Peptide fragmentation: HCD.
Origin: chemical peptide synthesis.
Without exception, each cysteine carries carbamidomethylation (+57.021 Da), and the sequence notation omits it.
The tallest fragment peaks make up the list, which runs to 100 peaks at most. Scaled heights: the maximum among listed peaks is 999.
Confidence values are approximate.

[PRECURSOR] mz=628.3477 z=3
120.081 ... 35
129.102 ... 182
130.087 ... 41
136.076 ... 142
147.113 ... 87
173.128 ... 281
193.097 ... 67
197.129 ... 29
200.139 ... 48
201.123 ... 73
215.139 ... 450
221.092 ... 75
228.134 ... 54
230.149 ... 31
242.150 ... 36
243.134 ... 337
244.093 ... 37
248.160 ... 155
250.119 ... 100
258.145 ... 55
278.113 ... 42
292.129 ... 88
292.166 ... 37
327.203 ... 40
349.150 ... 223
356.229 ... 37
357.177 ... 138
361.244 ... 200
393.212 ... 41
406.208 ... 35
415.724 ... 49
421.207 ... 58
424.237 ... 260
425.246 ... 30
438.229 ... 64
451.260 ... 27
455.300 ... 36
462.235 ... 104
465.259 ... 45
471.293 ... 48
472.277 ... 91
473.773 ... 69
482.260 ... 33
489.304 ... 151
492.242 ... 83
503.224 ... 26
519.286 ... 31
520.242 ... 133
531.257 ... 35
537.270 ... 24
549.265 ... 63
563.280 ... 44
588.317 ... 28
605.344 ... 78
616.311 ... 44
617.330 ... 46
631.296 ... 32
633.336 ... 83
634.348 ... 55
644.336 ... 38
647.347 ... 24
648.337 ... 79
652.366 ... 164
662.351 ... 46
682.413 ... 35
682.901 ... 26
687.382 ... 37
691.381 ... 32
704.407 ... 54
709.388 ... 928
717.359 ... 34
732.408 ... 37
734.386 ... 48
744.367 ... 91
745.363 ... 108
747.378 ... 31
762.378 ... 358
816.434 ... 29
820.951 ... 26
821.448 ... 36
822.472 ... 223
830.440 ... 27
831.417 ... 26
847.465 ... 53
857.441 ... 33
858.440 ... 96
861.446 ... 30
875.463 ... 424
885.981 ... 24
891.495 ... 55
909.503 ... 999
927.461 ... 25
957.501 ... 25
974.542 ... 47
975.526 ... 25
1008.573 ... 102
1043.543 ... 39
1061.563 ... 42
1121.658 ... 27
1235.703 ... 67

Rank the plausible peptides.
1. LENYKNLVSLGYQLTK | 99%

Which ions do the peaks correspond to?
129.102 y1-H2O; 130.087 y1-NH3; 136.076 imm Y; 147.113 y1; 173.128 int SL-CO; 193.097 int GY-CO; 200.139 int NL-CO; 201.123 int SL; 215.139 a2; 221.092 int GY; 228.134 int NL; 230.149 y2-H2O; 242.150 int QL; 243.134 b2; 244.093 int EN; 248.160 y2; 250.119 int NY-CO; 258.145 int SLG; 278.113 int NY; 292.129 int YQ; 292.166 int YK; 327.203 int NLV; 349.150 int GYQ; 356.229 int KNL; 357.177 b3; 361.244 y3; 406.208 int NYK; 421.207 int SLGY; 455.300 int KNLV; 462.235 int LGYQ; 471.293 y4-H2O; 472.277 y4-NH3; 489.304 y4; 492.242 a4; 520.242 b4; 648.337 b5; 652.366 y5; 691.381 y6-H2O; 709.388 y6; 734.386 a6; 744.367 b6-H2O; 762.378 b6; 820.951 y14++; 821.448 y14++ 13C; 822.472 y7; 847.465 a7; 858.440 b7-NH3; 875.463 b7; 891.495 y8-H2O; 909.503 y8; 957.501 b8-NH3; 1008.573 y9; 1043.543 b9-H2O; 1061.563 b9; 1121.658 y10; 1235.703 y11

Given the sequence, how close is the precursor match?
theoretical_mz=628.3473; error=+0.7 ppm.